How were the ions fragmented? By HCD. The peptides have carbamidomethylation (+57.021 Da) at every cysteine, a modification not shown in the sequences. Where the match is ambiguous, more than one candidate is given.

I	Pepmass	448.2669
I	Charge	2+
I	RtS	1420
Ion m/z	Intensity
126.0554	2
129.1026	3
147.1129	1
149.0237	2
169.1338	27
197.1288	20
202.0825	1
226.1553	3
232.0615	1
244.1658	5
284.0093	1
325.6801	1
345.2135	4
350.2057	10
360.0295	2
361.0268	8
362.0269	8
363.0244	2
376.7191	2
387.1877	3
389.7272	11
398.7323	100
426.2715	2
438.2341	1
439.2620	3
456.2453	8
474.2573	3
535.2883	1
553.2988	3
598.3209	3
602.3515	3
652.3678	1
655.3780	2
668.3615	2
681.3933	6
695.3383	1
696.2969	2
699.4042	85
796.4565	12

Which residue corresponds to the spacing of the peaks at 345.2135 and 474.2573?
The distance between the peaks is 129.0438, which fits the residue mass of glutamate (E), 129.0426.

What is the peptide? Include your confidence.
VPPKETPK (very high)

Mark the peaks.
147.11 y1 +K; 244.17 y2 +P; 345.21 y3 +T; 474.26 y4 +E; 602.35 y5 +K; 699.40 y6 +P; 350.21 y6++; 796.46 y7 +P; 398.73 y7++; 197.13 b2 +VP; 652.37 b6; 129.10 y1-H2O; 226.16 y2-H2O; 456.25 y4-H2O; 681.39 y6-H2O; 389.73 y7-H2O++; 169.13 a2; 439.26 prec-H2O++; 553.30 int PPKET